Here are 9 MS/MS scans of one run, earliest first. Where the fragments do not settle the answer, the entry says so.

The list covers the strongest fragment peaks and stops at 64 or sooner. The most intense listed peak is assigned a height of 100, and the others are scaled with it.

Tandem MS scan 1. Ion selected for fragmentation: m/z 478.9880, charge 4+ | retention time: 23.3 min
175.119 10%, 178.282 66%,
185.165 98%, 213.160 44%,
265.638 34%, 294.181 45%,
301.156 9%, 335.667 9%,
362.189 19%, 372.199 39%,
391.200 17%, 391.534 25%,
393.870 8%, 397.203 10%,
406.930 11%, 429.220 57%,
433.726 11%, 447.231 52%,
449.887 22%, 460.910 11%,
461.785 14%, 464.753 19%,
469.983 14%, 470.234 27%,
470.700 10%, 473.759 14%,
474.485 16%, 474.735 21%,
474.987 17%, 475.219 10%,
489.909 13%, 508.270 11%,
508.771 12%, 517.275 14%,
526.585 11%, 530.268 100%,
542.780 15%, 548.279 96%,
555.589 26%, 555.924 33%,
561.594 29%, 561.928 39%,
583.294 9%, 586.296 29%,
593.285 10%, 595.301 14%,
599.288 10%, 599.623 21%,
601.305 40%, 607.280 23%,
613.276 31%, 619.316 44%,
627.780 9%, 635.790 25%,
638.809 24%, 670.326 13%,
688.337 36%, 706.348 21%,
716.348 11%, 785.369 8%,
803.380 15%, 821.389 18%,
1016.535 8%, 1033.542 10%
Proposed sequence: VLGQLHGGPSSC[+71.0371]SATGTNR
Estimated probability: 90%
Marked peaks:
mz,ion
175.119,y(1)
185.165,a(2)
213.160,b(2)
265.638,y(5)-H2O++
301.156,y(6)-H2O++
372.199,y(3)-H2O
429.220,y(4)-H2O
447.231,y(4)
464.753,b(10)-H2O++
473.759,b(10)++
474.485,precursor-H2O++++
474.735,precursor-NH3++++
474.987,precursor-NH3++++ M+1
508.270,b(11)-H2O++
508.771,b(11)-H2O++ M+1
517.275,b(11)++
530.268,y(5)-H2O
548.279,y(5)
601.305,y(6)-H2O
619.316,y(6)
638.809,b(13)-H2O++
688.337,y(7)-H2O
706.348,y(7)
1033.542,b(11)

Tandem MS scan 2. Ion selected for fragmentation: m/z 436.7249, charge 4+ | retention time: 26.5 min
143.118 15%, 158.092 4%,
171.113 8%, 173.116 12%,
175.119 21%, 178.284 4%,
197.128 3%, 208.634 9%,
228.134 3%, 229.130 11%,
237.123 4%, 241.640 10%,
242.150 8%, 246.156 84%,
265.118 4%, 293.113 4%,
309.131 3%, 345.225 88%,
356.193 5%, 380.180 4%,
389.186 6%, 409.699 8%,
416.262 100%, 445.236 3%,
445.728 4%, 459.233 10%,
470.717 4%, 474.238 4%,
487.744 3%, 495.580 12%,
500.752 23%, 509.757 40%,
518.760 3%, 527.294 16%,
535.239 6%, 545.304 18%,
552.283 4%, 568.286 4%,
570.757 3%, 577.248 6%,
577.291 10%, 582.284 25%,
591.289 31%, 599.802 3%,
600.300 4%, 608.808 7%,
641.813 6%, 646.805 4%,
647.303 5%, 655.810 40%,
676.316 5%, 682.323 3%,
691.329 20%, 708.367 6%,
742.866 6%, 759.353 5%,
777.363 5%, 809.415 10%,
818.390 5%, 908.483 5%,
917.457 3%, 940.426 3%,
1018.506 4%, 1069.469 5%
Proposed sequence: AGLNTANGHVTYEAVAR
Estimated probability: 99%
Marked peaks:
mz,ion
143.118,GL-CO internal
158.092,y(1)-NH3
171.113,GL internal
173.116,y(3)++
175.119,y(1)
208.634,y(4)++
228.134,LN internal
229.130,y(2)-NH3
237.123,TY-CO internal
242.150,b(3)
246.156,y(2)
265.118,TY internal
293.113,YE internal
309.131,NGH internal
345.225,y(3)
356.193,b(4)
409.699,b(9)-H2O++
416.262,y(4)
459.233,b(10)-H2O++
509.757,b(11)-H2O++
518.760,b(11)++
527.294,y(5)-H2O
545.304,y(5)
591.289,b(12)-H2O++
599.802,y(11)-H2O++
600.300,y(11)-H2O++ M+1
608.808,y(11)++
655.810,b(13)-H2O++
708.367,y(6)
742.866,y(14)-H2O++
809.415,y(7)
818.390,b(9)-H2O
908.483,y(8)
917.457,b(10)-H2O
1018.506,b(11)-H2O

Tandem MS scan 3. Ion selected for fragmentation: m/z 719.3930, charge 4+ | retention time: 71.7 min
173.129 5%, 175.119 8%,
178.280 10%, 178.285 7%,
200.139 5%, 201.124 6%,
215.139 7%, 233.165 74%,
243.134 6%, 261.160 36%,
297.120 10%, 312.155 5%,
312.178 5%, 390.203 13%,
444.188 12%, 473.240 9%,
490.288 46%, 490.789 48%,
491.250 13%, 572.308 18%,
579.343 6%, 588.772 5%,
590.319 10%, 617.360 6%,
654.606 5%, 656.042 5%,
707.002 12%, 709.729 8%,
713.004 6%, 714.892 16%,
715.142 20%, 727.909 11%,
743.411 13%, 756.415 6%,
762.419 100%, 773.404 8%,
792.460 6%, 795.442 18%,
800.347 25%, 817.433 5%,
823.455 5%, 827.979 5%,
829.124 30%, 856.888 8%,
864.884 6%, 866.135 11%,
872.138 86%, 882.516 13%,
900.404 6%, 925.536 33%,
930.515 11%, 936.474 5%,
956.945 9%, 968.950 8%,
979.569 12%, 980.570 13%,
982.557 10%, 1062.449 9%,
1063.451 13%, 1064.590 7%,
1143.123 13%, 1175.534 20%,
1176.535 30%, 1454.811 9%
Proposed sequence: FIETVGTYNPVAKPAEVKIDEELALK
Estimated probability: 90%
Marked peaks:
mz,ion
173.129,TV-CO internal
200.139,AK internal
201.124,TV internal
215.139,IE-CO internal
233.165,a(2)
243.134,IE internal
261.160,b(2)
390.203,b(3)
473.240,b(4)-H2O
491.250,b(4)
572.308,b(5)-H2O
579.343,y(10)++
590.319,b(5)
617.360,y(17)+++
709.729,y(19)+++
714.892,precursor-H2O++++
715.142,precursor-NH3++++
727.909,y(13)++
743.411,y(20)+++
762.419,y(21)+++
795.442,y(22)+++
817.433,y(7)
829.124,y(23)+++
872.138,y(24)+++
925.536,y(17)++
930.515,y(8)
982.557,y(18)++
1143.123,y(21)++
1454.811,y(13)

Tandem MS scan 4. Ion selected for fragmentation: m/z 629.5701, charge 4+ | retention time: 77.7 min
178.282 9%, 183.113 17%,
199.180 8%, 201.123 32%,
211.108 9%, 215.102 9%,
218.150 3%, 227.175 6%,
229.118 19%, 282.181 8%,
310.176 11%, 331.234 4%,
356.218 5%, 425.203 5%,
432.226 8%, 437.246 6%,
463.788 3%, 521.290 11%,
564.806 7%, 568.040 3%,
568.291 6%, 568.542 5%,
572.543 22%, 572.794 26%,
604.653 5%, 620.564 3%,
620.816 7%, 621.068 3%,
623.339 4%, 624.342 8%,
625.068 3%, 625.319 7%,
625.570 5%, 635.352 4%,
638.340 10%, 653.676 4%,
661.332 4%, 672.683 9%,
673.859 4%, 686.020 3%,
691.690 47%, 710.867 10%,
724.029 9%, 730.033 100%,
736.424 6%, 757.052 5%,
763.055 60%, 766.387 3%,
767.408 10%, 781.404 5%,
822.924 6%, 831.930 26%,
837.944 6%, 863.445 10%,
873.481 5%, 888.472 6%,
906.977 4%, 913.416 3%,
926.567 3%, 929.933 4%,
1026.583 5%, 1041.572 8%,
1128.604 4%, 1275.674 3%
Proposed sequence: EVVDGGFHINTAFSPAHLYELAK
Estimated probability: 99%
Marked peaks:
mz,ion
201.123,a(2)
211.108,b(2)-H2O
215.102,VD internal
218.150,y(2)
229.118,b(2)
310.176,b(3)-H2O
331.234,y(3)
425.203,b(4)-H2O
437.246,y(7)++
521.290,y(9)++
564.806,y(10)++
572.543,y(21)++++
572.794,y(21)++++ M+1
604.653,y(16)+++
623.339,y(5)
625.068,precursor-H2O++++
625.319,precursor-NH3++++
625.570,precursor-NH3++++ M+1
638.340,y(11)++
653.676,y(17)+++
672.683,y(18)+++
673.859,y(12)++
691.690,y(19)+++
730.033,y(20)+++
736.424,y(6)
763.055,y(21)+++
781.404,y(14)++
837.944,y(15)++
873.481,y(7)
1041.572,y(9)
1128.604,y(10)
1275.674,y(11)

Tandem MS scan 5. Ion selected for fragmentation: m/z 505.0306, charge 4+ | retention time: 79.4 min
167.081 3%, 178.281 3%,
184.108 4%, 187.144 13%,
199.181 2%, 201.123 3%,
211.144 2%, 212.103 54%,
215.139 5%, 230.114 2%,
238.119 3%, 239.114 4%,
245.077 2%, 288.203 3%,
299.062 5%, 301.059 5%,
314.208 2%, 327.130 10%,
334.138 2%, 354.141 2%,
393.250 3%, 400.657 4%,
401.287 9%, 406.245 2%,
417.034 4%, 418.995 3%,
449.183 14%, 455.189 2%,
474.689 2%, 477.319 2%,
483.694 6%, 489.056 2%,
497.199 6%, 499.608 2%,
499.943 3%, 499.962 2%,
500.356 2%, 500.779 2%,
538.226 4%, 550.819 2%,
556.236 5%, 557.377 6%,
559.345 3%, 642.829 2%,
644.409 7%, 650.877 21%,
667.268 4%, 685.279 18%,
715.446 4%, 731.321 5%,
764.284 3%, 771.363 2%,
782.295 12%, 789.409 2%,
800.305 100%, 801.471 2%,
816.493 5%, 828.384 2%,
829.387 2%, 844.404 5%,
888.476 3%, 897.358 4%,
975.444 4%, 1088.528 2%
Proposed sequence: ATKGEEDLMIITASGVLIR
Estimated probability: 90%
Marked peaks:
mz,ion
288.203,y(2)
401.287,y(3)
500.356,y(4)
500.779,precursor-NH3++++
557.377,y(5)
642.829,b(12)-H2O++
644.409,y(6)
715.446,y(7)
731.321,b(7)
816.493,y(8)
844.404,b(8)
975.444,b(9)
1088.528,b(10)

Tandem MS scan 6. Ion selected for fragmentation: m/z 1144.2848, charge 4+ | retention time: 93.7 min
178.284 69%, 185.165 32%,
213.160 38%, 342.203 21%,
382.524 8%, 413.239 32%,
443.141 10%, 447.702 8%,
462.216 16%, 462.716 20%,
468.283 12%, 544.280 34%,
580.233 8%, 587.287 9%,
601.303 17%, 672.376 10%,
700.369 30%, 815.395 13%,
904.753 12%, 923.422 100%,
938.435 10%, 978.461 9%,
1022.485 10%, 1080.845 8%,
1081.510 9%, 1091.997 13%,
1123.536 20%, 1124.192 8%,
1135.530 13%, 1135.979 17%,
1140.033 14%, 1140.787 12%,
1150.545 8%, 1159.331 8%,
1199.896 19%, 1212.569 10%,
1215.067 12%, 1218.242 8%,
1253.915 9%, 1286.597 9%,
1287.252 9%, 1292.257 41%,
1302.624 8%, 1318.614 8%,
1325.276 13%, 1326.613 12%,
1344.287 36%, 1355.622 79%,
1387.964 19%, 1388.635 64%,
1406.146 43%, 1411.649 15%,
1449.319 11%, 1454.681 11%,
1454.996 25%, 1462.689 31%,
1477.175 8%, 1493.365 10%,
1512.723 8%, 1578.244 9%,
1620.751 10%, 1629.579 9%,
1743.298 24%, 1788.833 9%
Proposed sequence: VLEAMGVDYIDESEVLTPADEEFHLNKNEYTVPFVC[+71.0371]GC[+71.0371]R
Estimated probability: 90%
Marked peaks:
mz,ion
185.165,a(2)
213.160,b(2)
342.203,b(3)
413.239,b(4)
462.216,y(7)++
544.280,b(5)
580.233,y(4)
601.303,b(6)
672.376,a(7)
700.369,b(7)
815.395,b(8)
923.422,y(7)
978.461,b(9)
1022.485,y(8)
1123.536,y(9)
1140.033,precursor-NH3++++
1253.915,y(31)+++
1286.597,y(10)
1292.257,y(32)+++
1325.276,y(33)+++
1344.287,y(34)+++
1355.622,y(22)++
1387.964,y(35)+++
1406.146,y(23)++
1411.649,y(36)+++
1462.689,y(24)++

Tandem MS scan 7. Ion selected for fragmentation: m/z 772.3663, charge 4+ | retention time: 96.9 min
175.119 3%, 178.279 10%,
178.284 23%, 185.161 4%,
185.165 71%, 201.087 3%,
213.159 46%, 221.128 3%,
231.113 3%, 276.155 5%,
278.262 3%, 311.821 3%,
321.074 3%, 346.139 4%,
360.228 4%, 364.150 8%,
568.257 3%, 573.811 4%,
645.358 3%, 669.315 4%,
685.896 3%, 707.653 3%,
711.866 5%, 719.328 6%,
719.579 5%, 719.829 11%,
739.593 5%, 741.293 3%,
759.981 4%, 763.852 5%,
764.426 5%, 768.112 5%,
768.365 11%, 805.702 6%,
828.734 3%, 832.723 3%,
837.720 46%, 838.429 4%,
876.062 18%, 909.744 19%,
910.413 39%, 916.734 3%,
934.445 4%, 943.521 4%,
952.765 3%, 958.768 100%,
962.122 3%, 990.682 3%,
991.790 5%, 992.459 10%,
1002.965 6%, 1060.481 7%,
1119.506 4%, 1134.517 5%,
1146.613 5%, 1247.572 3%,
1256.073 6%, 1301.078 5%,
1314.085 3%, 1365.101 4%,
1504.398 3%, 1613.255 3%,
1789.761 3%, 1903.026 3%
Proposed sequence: LVFTDPFFDHDTNDFEEELRPFVEK
Estimated probability: 90%
Marked peaks:
mz,ion
185.165,a(2)
213.159,b(2)
276.155,y(2)
346.139,FTD-H2O internal
360.228,b(3)
364.150,FTD internal
573.811,y(9)++
711.866,y(11)++
719.328,y(23)++++
719.579,y(23)++++ M+1
719.829,y(23)++++ M+2
768.112,precursor-NH3++++
768.365,precursor-NH3++++ M+1
837.720,y(20)+++
876.062,y(21)+++
909.744,y(22)+++
934.445,y(15)++
958.768,y(23)+++
991.790,y(24)+++
1002.965,y(16)++
1060.481,y(17)++
1146.613,y(9)
1247.572,y(20)-NH3++
1256.073,y(20)++

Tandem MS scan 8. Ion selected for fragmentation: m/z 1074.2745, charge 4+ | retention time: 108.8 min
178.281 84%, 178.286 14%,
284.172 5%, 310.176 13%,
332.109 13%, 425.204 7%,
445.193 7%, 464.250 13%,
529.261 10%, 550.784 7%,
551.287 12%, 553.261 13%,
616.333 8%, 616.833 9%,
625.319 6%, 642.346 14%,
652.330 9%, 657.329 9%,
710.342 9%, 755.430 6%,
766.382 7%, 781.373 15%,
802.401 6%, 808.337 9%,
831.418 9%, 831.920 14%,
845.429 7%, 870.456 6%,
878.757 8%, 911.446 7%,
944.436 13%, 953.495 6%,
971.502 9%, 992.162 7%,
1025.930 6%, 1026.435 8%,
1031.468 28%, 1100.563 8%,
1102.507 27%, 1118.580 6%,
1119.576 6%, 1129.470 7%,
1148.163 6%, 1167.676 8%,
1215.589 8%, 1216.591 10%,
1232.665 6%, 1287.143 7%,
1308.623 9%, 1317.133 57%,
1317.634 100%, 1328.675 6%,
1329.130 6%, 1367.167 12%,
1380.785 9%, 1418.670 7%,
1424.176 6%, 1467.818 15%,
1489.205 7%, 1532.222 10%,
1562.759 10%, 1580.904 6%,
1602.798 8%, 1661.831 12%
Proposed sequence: QETAVLLDTFISEDVPPADAAHALAESC[+71.0371]LLASYEVQDYK
Estimated probability: 90%
Marked peaks:
mz,ion
310.176,y(2)
332.109,SED internal
425.204,y(3)
445.193,ISED internal
529.261,b(5)
553.261,y(4)
625.319,b(6)-NH3
642.346,b(6)
652.330,y(5)
755.430,b(7)
781.373,y(6)
870.456,b(8)
911.446,y(25)+++
944.436,y(7)
953.495,b(9)-H2O
971.502,b(9)
1031.468,y(8)
1100.563,b(10)-H2O
1102.507,y(9)
1118.580,b(10)
1119.576,b(10) M+1
1215.589,y(10)
1216.591,y(10) M+1
1308.623,y(24)-NH3++
1317.133,y(24)++
1317.634,y(24)++ M+1
1328.675,y(11)
1424.176,y(26)++
1532.222,y(28)++
1562.759,b(14)
1661.831,b(15)

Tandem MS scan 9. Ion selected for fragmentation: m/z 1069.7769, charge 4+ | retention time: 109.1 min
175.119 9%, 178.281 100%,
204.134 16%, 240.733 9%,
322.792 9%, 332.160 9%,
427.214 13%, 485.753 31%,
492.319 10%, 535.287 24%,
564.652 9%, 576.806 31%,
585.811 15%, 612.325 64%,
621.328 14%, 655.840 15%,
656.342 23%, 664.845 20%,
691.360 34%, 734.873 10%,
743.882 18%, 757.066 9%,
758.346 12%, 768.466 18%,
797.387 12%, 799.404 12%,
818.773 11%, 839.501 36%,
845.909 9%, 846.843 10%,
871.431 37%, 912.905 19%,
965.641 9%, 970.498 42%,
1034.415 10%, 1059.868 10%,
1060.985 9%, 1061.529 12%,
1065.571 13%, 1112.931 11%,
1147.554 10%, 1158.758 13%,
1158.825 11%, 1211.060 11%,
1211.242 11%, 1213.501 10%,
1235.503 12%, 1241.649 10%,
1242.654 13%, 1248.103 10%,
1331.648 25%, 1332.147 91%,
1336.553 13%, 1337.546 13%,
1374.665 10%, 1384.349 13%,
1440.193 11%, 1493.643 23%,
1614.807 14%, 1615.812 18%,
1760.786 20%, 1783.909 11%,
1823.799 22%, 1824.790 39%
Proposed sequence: HGALDYTIVVTASASQPAPLLYLAPYAGVTMAEEFM(ox)YNGK
Estimated probability: 45%
Other candidates: HGALDYTIVVTASASQPAPLLYLAPYAGVTM(ox)AEEFMYNGK (confidence 40%)
The site of the modification is ambiguous.
Marked peaks, taking the likeliest candidate:
mz,ion
204.134,y(2)
332.160,APY internal
427.214,b(8)-H2O++
485.753,b(9)++
492.319,PAPLL internal
535.287,b(10)++
576.806,b(11)-H2O++
585.811,b(11)++
612.325,b(12)-H2O++
621.328,b(12)++
655.840,b(13)-H2O++
664.845,b(13)++
691.360,b(14)-H2O++
734.873,b(15)-H2O++
743.882,b(15)++
758.346,b(7)
871.431,b(8)
970.498,b(9)
1235.503,y(10)
1241.649,b(12)
1242.654,b(12) M+1
1331.648,y(24)++
1336.553,y(11)
1337.546,y(11) M+1
1614.807,b(16)
1615.812,b(16) M+1
1823.799,y(16)
1824.790,y(16) M+1

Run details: Taxon: Bacillus subtilis subsp. subtilis str. 168. In-cell crosslinking mass spectrometry with the cleavable crosslinker DSSO was used to map protein-protein interactions in Bacillus subtilis. For this dataset the soluble proteome of crosslinked cells was separated by protein size exclusion chromatography into pools, each digested, with crosslinked peptides enriched and fractionated by cation exchange and peptide size exclusion chromatography before LC-MS; results were used to validate AlphaFold-Multimer models. Sample conditions: strain: 168; material: cells, soluble proteome; treatment: in-cell crosslinking with DSSO; extract: crosslinked peptides enriched by cation exchange and size exclusion chromatography. The peptides result from digestion with trypsin. Data acquired on Orbitrap Fusion Lumos.